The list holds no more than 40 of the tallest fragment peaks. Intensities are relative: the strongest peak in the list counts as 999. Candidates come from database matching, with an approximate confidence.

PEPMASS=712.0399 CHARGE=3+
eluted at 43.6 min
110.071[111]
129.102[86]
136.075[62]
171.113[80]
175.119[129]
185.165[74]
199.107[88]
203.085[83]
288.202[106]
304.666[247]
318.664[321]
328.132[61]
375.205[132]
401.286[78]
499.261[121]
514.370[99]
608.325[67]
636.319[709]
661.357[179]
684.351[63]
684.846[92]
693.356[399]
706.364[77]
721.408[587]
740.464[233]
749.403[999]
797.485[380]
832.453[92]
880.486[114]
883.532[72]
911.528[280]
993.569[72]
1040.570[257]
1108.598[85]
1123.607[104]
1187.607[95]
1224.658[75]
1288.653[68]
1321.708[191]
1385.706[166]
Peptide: DRNLHIPTM[+15.9949]ENGPELILR
Estimated probability: 99%
Chemical formula: C91H152N28O29S; Calculated monoisotopic mass: 2133.1001 Da; Precursor mass error: -1.0 ppm; Cleavages seen: 13 of 17; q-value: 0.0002; From protein: Branched-chain-amino-acid aminotransferase, mitochondrial (BCAT2, O15382); Residues: 354-371; Species: Homo sapiens; Order not shown by the fragments: D1-L4, P13-E14
Matched peaks:
| m/z | ion |
|---|---|
| 749.403 | b_6 |
| 636.319 | b_5 |
| 721.408 | a_6 |
| 693.356 | y_12^2 |
| 797.485 | y_7 |
| 318.664 | b_5^2 |
| 911.528 | y_8 |
| 1040.570 | y_9 |
| 740.464 | y_6 |
| 1321.708 | y_12-CH4SO |
| 661.357 | y_12-CH4SO^2 |
| 1385.706 | y_12 |
| 375.205 | b_6^2 |
| 175.119 | y_1 |
| 499.261 | b_4 |
| 110.071 | imm H |
| 288.202 | y_2 |
| 1123.607 | y_10-CH4SO |
| 514.370 | y_4 |
| 1187.607 | y_10 |
| 684.846 | y_12-NH3^2 |
| 199.107 | int PT |
| 171.113 | int PT-CO |
| 401.286 | y_3 |
| 706.364 | precursor-NH3^3 |
| 1224.658 | y_11-CH4SO |
| 1288.653 | y_11 |
| 608.325 | a_5 |
| 684.351 | y_12-H2O^2 |

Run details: The sample is from Homo sapiens. Recorded for this sample: material: right atrium biopsy; clinical group: mitral valve regurgitation; fraction: 11. Proteolysis was carried out with trypsin. Recorded with HCD fragmentation (instrument: Q Exactive).